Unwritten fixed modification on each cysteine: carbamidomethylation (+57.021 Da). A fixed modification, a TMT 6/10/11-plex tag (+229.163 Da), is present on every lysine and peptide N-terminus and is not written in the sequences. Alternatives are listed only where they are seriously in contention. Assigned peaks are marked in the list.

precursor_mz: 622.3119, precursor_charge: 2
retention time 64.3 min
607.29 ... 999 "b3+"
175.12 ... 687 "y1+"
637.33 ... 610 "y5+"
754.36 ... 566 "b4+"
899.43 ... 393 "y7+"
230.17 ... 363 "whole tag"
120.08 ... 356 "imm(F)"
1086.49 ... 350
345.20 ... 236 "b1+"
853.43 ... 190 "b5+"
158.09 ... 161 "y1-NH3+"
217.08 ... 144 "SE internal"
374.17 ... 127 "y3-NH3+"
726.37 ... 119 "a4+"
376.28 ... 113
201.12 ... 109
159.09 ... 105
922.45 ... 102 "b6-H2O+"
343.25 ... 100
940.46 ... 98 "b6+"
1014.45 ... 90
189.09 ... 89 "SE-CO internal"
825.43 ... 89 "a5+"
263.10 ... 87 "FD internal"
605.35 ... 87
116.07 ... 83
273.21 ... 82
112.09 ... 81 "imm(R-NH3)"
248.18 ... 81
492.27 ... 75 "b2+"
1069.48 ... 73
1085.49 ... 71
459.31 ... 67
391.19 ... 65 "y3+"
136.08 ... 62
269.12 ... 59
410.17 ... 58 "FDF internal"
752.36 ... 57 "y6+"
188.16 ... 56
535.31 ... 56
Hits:
  DFDFVSER | 99%
Precursor error: +0.7 ppm
Matched intensity: 78%
Cleavages seen: 7 of 7
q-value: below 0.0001
Source protein: Serine/threonine-protein kinase N3 (PKN3, Q6P5Z2)
Taxon: Homo sapiens
Order not fixed by the main ion series: none

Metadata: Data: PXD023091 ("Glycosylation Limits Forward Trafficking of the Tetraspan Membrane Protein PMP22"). Taxon: Homo sapiens. The study asks how N-glycosylation and ER quality control factors limit plasma membrane trafficking of PMP22 and its Charcot-Marie-Tooth disease variants. Myc-tagged wild type, glycosylation-deficient N41Q and unstable L16P PMP22 were expressed in HEK293 cells and co-immunoprecipitated with anti-myc beads; interacting proteins were quantified by TMT 6-plex against mock (untagged) controls. Sample conditions: strain: HEK293; material: cell lysate; treatment: anti-myc co-immunoprecipitation (PMP22 bait); extract: anti-myc immunoprecipitate; method: TMT 6-plex, MudPIT LC-MS/MS. Protease: trypsin. Fragmentation was done with HCD.